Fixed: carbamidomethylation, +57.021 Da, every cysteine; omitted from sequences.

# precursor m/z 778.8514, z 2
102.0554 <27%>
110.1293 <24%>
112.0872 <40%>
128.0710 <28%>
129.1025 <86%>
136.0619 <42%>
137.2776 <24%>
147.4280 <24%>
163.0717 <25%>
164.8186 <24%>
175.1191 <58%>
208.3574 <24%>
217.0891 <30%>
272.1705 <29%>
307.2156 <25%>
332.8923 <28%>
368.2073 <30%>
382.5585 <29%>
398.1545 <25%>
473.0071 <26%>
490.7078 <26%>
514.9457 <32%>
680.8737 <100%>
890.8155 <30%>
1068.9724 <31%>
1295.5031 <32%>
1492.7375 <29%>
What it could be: not identified
Precursor neutral mass: 1555.688 Da

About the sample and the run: The sample was sourced from Homo sapiens. Recorded on Q Exactive HF.